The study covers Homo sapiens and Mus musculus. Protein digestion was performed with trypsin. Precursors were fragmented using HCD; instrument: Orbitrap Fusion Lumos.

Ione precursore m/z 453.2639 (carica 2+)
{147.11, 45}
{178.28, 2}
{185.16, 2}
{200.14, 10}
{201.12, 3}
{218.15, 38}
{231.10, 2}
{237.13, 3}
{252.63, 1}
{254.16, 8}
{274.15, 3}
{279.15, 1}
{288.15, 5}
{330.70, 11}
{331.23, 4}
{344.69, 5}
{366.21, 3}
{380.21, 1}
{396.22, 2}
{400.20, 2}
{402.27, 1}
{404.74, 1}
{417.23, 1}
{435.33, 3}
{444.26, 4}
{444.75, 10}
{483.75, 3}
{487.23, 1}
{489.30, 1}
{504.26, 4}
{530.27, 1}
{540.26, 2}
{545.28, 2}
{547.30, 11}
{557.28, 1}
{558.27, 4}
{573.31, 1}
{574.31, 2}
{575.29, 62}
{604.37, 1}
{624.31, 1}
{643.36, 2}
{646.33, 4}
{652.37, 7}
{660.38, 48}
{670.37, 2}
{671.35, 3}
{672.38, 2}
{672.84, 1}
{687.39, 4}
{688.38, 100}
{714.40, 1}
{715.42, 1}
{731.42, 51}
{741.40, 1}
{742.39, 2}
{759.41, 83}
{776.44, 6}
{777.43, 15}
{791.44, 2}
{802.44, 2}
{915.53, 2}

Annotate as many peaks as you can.
147.11 y1
200.14 y2-H2O
201.12 y2-NH3
218.15 y2
237.13 b2-NH3
252.63 b4++
254.16 b2
279.15 b5-H2O++
288.15 b5++
331.23 y3
344.69 b6++
380.21 b7++
396.22 y7-NH3++
400.20 b3-NH3
402.27 y4
404.74 y7++
417.23 b3
444.26 precursor-H2O++
444.75 precursor-NH3++
487.23 b4-NH3
489.30 y5
504.26 b4
547.30 a5
557.28 b5-H2O
558.27 b5-NH3
575.29 b5
652.37 y6
660.38 a6
670.37 b6-H2O
671.35 b6-NH3
688.38 b6
731.42 a7
741.40 b7-H2O
742.39 b7-NH3
759.41 b7
791.44 y7-NH3

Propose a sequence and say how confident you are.
1) PRYSALAK	almost certain, 99%

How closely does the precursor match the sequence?
The m/z should be 453.2638 in theory, so the error is +0.2 ppm.